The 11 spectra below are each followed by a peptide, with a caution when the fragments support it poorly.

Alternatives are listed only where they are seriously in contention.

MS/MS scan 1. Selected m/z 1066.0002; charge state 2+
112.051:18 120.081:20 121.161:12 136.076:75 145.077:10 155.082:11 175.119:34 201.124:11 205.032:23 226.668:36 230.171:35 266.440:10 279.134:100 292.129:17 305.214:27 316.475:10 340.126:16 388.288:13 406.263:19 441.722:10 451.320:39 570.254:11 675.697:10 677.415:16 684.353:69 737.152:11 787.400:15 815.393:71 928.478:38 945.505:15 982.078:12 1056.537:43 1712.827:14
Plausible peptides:
1. [TMTpro]-TYDMIQYYQNDIPY (very likely, 90%)
Molecular formula: C92[13C]7H140N18[15N]2O30S
Precursor mass error: -3.8 ppm
Cleavages seen: 6 of 13
Protein match: Phosphatidylinositol 4-kinase alpha (PI4KA, P42356)
Protein positions: 2089-2102
Interpreted peaks:
136.076: Imm-Y
279.134: y2+
292.129: int. QY
305.214: tag ion
406.263: b1+
684.353: b3+
787.400: a4+
815.393: b4+
928.478: b5+
1056.537: b6+

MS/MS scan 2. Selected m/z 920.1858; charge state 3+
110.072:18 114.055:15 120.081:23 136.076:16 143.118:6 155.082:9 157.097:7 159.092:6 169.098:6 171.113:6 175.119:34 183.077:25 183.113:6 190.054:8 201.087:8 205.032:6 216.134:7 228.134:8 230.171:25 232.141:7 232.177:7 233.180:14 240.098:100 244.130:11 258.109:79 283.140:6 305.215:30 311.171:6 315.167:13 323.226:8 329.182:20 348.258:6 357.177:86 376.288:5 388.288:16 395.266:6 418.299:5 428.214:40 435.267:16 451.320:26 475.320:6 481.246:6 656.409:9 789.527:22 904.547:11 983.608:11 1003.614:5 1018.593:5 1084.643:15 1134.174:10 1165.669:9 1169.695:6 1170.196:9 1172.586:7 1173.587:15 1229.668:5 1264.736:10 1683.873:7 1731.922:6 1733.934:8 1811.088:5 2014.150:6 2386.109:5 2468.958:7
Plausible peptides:
1. [Acetyl]-ASGVAVSDGVIK[TMTpro]VFNDM[Oxidation]K[TMTpro]VR (very likely, 90%)
Molecular formula: C109[13C]14H206N28[15N]4O36S
Precursor mass error: +0.4 ppm
Cleavages seen: 7 of 19
Protein match: Cofilin-1 (CFL1, P23528)
Protein positions: 2-21
Interpreted peaks:
114.055: b1+
120.081: Imm-F
143.118: int. VA-CO
157.097: int. GV
171.113: int. VA
175.119: y1+
183.077: b2-H2O+
201.087: b2+
228.134: int. GVA
240.098: b3-H2O+
244.130: int. SGV
258.109: b3+
305.215: tag ion
315.167: int. SGVA
329.182: a4+
357.177: b4+
428.214: b5+
789.527: y4-CH4SO+
1018.593: y6-CH4SO+
1165.669: y7-CH4SO+
1229.668: y7+
1264.736: y8-CH4SO+

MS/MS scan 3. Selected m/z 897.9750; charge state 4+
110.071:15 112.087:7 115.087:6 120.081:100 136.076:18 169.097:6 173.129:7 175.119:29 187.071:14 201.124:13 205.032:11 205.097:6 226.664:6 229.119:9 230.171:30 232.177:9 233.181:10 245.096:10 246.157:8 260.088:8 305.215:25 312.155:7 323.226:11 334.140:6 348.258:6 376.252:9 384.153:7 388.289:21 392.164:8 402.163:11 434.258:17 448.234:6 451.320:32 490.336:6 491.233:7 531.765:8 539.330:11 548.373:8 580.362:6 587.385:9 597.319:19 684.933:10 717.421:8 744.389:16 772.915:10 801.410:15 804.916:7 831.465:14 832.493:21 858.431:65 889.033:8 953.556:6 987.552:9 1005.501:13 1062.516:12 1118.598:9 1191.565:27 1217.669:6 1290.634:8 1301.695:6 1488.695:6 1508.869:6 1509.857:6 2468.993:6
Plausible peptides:
1. [TMTpro]-EYFGGFGEVESIELPM[Oxidation]DNK[TMTpro]TNK[TMTpro]R (near certain, 99%)
Molecular formula: C141[13C]21H253N33[15N]6O49S
Precursor mass error: -1.2 ppm
Cleavages seen: 11 of 22
Protein match: Heterogeneous nuclear ribonucleoprotein D0 (HNRNPD, Q14103)
Protein positions: 200-222
Interpreted peaks:
112.087: Imm-R-NH3
120.081: Imm-F
136.076: Imm-Y
173.129: int. SI-CO
175.119: y1+
187.071: int. GE
201.124: int. SI
205.097: int. FG
229.119: int. EV
245.096: int. PM[Oxidation]
305.215: tag ion
334.140: int. FGE
434.258: b1+
597.319: b2+
684.933: y6++
744.389: b3+
801.410: b4+
858.431: b5+
1005.501: b6+
1062.516: b7+
1191.565: b8+
1290.634: b9+
1488.695: b11-H2O+

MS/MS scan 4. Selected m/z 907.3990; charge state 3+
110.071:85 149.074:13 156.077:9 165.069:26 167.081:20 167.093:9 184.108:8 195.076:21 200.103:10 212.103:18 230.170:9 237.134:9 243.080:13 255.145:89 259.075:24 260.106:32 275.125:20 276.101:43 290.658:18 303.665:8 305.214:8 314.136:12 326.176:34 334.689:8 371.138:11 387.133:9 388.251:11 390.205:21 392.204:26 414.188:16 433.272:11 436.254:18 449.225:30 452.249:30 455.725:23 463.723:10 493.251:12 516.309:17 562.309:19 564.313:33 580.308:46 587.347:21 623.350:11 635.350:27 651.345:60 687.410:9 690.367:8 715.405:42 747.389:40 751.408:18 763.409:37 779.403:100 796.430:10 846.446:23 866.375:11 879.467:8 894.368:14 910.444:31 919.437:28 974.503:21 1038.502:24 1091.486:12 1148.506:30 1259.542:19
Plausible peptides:
1. [TMTpro]-M[Oxidation]QAQMQM[Oxidation]QMQGGDGDGGALGHHV (likely, 65%)
2. [TMTpro]-M[Oxidation]QAQMQMQM[Oxidation]QGGDGDGGALGHHV (long shot, 35%)
These differ only in where the modification sits.
Protein match: Septin-2 (SEPTIN2, Q15019)
Protein positions: 339-361
Interpreted peaks, assuming the first:
110.071: Imm-H
200.103: int. QA
237.134: y2-H2O+
255.145: y2+
260.106: int. QM
275.125: int. HH
276.101: int. QM[Oxidation]
305.214: tag ion
392.204: y3+
449.225: y4+
452.249: b1+
516.309: b2-CH4SO+
562.309: y5+
580.308: b2+
587.347: b3-CH4SO+
623.350: a3+
651.345: b3+
690.367: y7+
715.405: b4-CH4SO+
747.389: y8+
751.408: a4+
779.403: b4+
846.446: b5-CH4SO+
910.444: b5+
919.437: y10+
974.503: b6-CH4SO+
1038.502: b6+
1091.486: y12+
1148.506: y13+
1259.542: y14-NH3+

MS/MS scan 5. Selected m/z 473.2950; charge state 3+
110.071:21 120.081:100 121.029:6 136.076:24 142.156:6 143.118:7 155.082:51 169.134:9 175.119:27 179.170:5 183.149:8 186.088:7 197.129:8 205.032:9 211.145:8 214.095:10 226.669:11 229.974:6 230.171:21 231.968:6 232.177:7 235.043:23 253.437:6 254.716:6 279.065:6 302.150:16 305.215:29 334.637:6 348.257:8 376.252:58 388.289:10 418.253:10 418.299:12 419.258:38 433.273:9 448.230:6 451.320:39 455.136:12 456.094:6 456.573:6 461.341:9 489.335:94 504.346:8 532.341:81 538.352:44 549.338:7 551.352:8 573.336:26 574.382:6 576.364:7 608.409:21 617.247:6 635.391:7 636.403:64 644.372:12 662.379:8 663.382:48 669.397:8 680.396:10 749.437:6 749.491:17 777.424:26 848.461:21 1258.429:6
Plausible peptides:
1. [TMTpro]-ALFLMSK[TMTpro] (near certain, 99%)
Molecular formula: C54[13C]14H114N10[15N]4O15S
Precursor mass error: -2.0 ppm
Cleavages seen: 6 of 6
Protein match: Mitogen-activated protein kinase kinase kinase kinase 5 (MAP4K5, Q9Y4K4)
Protein positions: 226-232
Interpreted peaks:
120.081: Imm-F
305.215: tag ion
348.257: a1+
376.252: b1+
451.320: y1+
461.341: a2+
489.335: b2+
538.352: y2+
608.409: a3+
636.403: b3+
669.397: y3+
749.491: b4+

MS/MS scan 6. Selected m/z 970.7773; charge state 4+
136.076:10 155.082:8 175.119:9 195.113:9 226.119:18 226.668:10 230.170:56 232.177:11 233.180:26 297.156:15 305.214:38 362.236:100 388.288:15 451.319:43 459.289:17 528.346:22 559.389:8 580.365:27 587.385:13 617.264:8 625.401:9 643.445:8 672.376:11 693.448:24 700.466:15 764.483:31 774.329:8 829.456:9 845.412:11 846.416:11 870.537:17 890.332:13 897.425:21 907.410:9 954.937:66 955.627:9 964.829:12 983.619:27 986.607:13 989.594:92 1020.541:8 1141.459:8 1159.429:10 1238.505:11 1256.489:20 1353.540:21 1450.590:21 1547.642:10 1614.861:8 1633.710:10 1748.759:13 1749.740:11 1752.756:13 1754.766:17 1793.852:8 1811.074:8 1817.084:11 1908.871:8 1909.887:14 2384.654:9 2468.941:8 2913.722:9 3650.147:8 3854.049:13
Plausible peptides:
1. [TMTpro]-GPPPPPGDENREMDDPSVGPK[TMTpro]IPQALEK[TMTpro] (very likely, 90%)
Molecular formula: C152[13C]21H278N38[15N]6O53S
Precursor mass error: +3.7 ppm
Cleavages seen: 9 of 27
Protein match: Splicing factor 3B subunit 2 (SF3B2, Q13435)
Protein positions: 248-275
Interpreted peaks:
155.082: int. PG
195.113: int. PP
226.119: int. PQ
297.156: int. PQA
305.214: tag ion
362.236: b1+
451.319: y1+
459.289: b2+
528.346: a3+
580.365: y2+
587.385: int. GPK[TMTpro]
643.445: int. PK[TMTpro]I
693.448: y3+
700.466: int. GPK[TMTpro]I
764.483: y4+
870.537: int. PSVGPK[TMTpro]
897.425: b14++
954.937: b15++
986.607: y13++
989.594: y6+
1793.852: b14+
1908.871: b15+
1909.887: b15+ 13C

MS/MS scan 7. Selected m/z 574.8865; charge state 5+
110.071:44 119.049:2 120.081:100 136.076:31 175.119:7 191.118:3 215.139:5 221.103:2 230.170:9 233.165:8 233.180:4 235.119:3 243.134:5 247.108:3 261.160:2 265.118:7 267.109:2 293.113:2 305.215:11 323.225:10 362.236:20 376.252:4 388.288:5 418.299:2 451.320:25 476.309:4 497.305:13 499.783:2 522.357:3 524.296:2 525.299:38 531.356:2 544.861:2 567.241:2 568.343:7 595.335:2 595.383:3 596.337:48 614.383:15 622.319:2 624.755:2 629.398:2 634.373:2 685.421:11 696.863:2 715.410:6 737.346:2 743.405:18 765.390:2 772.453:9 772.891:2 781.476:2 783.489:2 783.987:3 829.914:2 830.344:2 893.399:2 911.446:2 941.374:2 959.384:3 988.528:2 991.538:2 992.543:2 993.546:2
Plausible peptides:
1. [TMTpro]-GYAFIEYEHERDM[Oxidation]HSAYK[TMTpro] (very likely, 90%)
Molecular formula: C117[13C]14H190N28[15N]4O38S
Precursor mass error: -1.0 ppm
Cleavages seen: 8 of 17
Protein match: U1 small nuclear ribonucleoprotein 70 kDa (SNRNP70, P08621)
Protein positions: 145-162
Interpreted peaks:
110.071: Imm-H
120.081: Imm-F
136.076: Imm-Y
215.139: int. IE-CO
233.165: int. FI-CO
243.134: int. IE
261.160: int. FI
265.118: int. EY-CO
267.109: int. EH
293.113: int. EY
305.215: tag ion
362.236: b1+
451.320: y1+
497.305: a2+
525.299: b2+
568.343: a3+
596.337: b3+
614.383: y2+
685.421: y3+
715.410: a4+
743.405: b4+
772.453: y4+
992.543: y6-CH4SO+
993.546: y6-CH4SO+ 13C

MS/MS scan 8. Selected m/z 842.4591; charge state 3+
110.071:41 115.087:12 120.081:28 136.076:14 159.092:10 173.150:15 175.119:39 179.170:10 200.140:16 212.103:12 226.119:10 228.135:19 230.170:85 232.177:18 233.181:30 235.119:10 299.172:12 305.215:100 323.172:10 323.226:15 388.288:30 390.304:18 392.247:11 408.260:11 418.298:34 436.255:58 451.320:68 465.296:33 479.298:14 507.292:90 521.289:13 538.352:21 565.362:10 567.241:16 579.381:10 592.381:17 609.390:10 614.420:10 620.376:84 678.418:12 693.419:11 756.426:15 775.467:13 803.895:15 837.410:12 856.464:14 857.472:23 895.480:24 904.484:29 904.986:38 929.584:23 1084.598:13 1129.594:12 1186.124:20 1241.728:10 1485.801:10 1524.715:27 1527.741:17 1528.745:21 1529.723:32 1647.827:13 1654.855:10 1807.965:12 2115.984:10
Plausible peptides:
1. [TMTpro]-SEMGQLRQENELLQNK[TMTpro] (very likely, 90%)
Molecular formula: C94[13C]14H183N27[15N]4O35S
Precursor mass error: -0.4 ppm
Cleavages seen: 7 of 15
Protein match: Macoilin (MACO1, Q8N5G2)
Protein positions: 423-438
Interpreted peaks:
305.215: tag ion
392.247: b1+
451.320: y1+
521.289: b2+
565.362: y2+
693.419: y3+
803.895: b11++
837.410: b5+

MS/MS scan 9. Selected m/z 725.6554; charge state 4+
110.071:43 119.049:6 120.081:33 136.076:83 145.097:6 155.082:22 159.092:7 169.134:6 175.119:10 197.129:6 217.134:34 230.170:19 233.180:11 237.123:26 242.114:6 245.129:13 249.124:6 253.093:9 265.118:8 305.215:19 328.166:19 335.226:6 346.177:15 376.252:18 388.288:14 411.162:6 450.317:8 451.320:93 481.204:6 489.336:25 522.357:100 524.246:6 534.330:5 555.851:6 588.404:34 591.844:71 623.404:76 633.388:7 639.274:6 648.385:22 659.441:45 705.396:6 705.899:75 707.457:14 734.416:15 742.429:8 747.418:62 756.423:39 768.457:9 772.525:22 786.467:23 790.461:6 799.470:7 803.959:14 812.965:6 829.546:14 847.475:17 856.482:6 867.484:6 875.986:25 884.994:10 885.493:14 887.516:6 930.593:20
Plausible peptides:
1. [TMTpro]-ALVAIGTHDLDTLSGPFTYTAK[TMTpro] (near certain, 99%)
Molecular formula: C120[13C]14H213N27[15N]4O39
Precursor mass error: -2.2 ppm
Cleavages seen: 20 of 21
Protein match: Phenylalanine--tRNA ligase beta subunit (FARSB, Q9NSD9)
Protein positions: 155-176
Interpreted peaks:
110.071: Imm-H
120.081: Imm-F
136.076: Imm-Y
155.082: int. GP
217.134: int. PF-CO
237.123: int. TY-CO
242.114: int. SGP
245.129: int. PF
249.124: int. FT
253.093: int. HD
265.118: int. TY
305.215: tag ion
328.166: int. PFT-H2O
346.177: int. PFT
376.252: b1+
411.162: int. GTHD
451.320: y1+
481.204: int. HDLD
489.336: b2+
522.357: y2+
534.330: b8++
588.404: b3+
591.844: b9++
623.404: y3+
648.385: b10++
659.441: b4+
705.899: b11++
747.418: b12-H2O++
756.423: b12++
768.457: y4-H2O+
772.525: b5+
786.467: y4+
803.959: b13-H2O++
812.965: b13++
829.546: b6+
847.475: b14-H2O++
856.482: b14++
875.986: b15-H2O++
884.994: b15++
885.493: b15++ 13C
887.516: y5+
930.593: b7+

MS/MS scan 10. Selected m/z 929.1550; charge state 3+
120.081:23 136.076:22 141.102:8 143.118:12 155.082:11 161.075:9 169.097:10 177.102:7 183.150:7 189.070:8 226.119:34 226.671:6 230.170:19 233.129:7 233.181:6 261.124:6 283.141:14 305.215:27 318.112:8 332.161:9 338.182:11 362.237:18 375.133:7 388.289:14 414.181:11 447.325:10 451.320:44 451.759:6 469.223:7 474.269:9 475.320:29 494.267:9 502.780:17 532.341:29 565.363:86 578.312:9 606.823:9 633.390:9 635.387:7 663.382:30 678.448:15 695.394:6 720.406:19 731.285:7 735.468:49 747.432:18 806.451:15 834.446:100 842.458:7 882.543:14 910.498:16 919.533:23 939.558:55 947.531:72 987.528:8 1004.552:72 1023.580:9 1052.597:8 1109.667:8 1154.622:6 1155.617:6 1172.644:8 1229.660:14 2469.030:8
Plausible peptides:
1. [TMTpro]-SLQNYIMPYAM[Oxidation]TPIFDEK[TMTpro] (very likely, 85%)
2. other (long shot, 15%)
Molecular formula: C115[13C]14H199N23[15N]4O36S2
Precursor mass error: +2.4 ppm
Cleavages seen: 9 of 17
Protein match: Small subunit processome component 20 homolog (UTP20, O75691)
Protein positions: 1608-1625
Interpreted peaks:
120.081: Imm-F
136.076: Imm-Y
305.215: tag ion
451.320: y1+
633.390: b3+
695.394: y3+
747.432: b4+
842.458: y4+
910.498: b5+
1023.580: b6+
1052.597: y6+
1154.622: b7+
1155.617: b7+ 13C

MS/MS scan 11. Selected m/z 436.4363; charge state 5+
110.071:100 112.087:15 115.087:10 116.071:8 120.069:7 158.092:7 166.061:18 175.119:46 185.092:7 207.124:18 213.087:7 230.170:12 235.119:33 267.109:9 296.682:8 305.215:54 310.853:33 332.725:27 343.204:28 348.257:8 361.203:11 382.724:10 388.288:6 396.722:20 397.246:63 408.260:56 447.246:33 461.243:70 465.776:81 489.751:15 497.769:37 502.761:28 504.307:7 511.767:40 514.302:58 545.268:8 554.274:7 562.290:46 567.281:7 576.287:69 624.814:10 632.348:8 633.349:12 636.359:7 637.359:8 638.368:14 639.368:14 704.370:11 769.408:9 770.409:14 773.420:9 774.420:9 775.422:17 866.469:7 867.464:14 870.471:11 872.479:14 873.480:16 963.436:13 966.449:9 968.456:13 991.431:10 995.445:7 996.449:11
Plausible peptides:
1. [TMTpro]-MREAETEPHEGK[TMTpro]R (near certain, 99%)
Molecular formula: C79[13C]14H154N24[15N]4O29S
Precursor mass error: -2.6 ppm
Cleavages seen: 10 of 12
Protein match: Protein BUD31 homolog (BUD31, P41223)
Protein positions: 29-41
Interpreted peaks:
110.071: Imm-H
112.087: Imm-R-NH3
158.092: y1-NH3+
175.119: y1+
207.124: int. PH-CO
235.119: int. PH
267.109: int. HE
296.682: b2++
305.215: tag ion
310.853: y5+++
332.725: y3++
343.204: y6+++
361.203: b3++
396.722: b4++
397.246: y4++
408.260: a1+
461.243: b5++
465.776: y5++
502.761: b6-H2O++
511.767: b6++
514.302: y6++
567.281: b7-H2O++
576.287: b7++
624.814: b8++
704.370: b3-NH3+
774.420: b4-H2O+

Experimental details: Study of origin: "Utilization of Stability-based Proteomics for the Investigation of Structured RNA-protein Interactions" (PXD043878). The specimen is from Homo sapiens. Sample details: strain: LNCaP; material: nuclear lysate. The proteins underwent trypsin digestion. Instrument: Orbitrap Exploris 480, HCD.